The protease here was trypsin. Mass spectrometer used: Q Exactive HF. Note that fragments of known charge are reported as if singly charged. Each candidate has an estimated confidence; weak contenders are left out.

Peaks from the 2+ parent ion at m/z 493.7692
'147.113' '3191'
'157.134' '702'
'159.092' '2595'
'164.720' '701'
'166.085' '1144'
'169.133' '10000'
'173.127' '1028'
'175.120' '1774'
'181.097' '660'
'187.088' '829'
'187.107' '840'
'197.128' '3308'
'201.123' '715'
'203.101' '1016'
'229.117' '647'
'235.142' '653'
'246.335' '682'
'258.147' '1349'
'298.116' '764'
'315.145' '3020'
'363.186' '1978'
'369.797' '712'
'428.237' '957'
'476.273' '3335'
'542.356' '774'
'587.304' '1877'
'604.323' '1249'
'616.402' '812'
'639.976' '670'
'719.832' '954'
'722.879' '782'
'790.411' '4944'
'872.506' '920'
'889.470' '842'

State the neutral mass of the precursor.
From (m/z − 1.00728) × 2 we get 985.524 Da.

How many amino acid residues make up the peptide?
It contains 8 residues.

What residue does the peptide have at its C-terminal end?
Residue: lysine (K).

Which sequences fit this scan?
{"PVWQLSEK": 0.99}

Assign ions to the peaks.
ion	m/z
y1	147.113
immonium W	159.092
a2	169.133
int LS-CO	173.127
b2	197.128
int LS	201.123
y2-H2O	258.147
int WQ	315.145
y3	363.186
y4	476.273
y5-NH3	587.304
y5	604.323
y6	790.411
y7	889.470

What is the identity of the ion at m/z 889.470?
Peak at m/z 889.470, assigned y7: the last 7 residues (VWQLSEK), charge 1+.

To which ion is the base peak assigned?
m/z 169.133 is due to a2, that is, the first 2 residues (PV), charge 1+, minus CO.